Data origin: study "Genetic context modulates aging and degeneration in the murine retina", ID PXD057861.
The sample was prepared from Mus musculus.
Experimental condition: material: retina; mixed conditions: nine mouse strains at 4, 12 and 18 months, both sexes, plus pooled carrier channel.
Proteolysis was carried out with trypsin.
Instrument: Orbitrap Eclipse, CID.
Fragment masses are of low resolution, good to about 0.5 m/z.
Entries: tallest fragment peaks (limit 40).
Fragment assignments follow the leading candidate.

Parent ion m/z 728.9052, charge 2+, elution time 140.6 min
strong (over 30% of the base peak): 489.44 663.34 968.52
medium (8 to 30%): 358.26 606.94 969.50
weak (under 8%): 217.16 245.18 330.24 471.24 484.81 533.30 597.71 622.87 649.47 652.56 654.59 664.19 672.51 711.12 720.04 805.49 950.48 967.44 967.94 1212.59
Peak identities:
245.18 y2 +LL
489.44 y4 +PF
652.56 y5 +Y
805.49 b5
968.52 b6 +Y
1212.59 b8 +PF
950.48 b6-H2O
969.50 b6 isotope
Assignment: (+304.21)-LGDNTYPFLL (85%); else other (15%)
Backbone bonds with an ion: 3 of 9
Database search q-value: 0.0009
From protein: S-arrestin (Sag, P20443)
Residues: 112-121
Organism: Mus musculus
Measured neutral mass: 1455.796 Da
Specificity: one end was not made by the enzyme